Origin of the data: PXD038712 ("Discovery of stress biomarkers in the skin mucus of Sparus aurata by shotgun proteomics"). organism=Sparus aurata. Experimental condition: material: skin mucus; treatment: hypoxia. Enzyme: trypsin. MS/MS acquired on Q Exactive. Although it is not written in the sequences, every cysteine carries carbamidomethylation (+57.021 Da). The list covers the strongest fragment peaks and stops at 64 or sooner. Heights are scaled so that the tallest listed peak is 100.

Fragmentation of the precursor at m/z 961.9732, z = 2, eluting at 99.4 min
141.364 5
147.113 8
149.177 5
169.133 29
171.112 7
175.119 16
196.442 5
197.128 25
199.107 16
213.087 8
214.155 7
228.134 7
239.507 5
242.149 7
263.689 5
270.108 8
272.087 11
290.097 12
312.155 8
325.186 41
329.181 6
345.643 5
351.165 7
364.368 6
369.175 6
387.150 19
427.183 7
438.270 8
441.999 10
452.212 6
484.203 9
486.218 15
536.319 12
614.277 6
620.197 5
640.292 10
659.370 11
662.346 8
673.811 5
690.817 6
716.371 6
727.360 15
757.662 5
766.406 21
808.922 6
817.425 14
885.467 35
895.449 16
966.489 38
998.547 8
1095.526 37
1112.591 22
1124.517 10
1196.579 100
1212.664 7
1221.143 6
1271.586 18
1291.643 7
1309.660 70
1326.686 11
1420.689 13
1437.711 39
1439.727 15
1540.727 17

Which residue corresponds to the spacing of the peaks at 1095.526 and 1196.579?
The gap equals 101.053 and corresponds to threonine (T), which has a residue mass of 101.048.

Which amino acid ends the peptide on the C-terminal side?
Arginine (R)

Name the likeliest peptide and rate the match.
SSDPVQLTEAETEYVVR
Chance of being right: 99%

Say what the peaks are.
175.119 is y1; 536.319 is y4; 766.406 is y6; 895.449 is y7; 966.489 is y8; 1095.526 is y9; 1196.579 is y10; 1309.660 is y11; 1437.711 is y12; 817.425 is y14(2+); 290.097 is b3; 387.150 is b4; 486.218 is b5; 614.277 is b6; 727.360 is b7; 1291.643 is y11-H2O; 1420.689 is y12-NH3; 272.087 is b3-H2O; 169.133 is internal PV-CO; 197.128 is internal PV; 213.087 is internal DP; 214.155 is internal QL-CO; 228.134 is internal VQ; 242.149 is internal QL; 312.155 is internal DPV; 325.186 is internal PVQ; 438.270 is internal PVQL

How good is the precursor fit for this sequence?
Calculation gives m/z 961.9707, hence an error of +2.6 ppm.

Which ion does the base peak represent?
The ion y10 gives the peak at m/z 1196.579; it corresponds to the last 10 residues (TEAETEYVVR), charge 1+.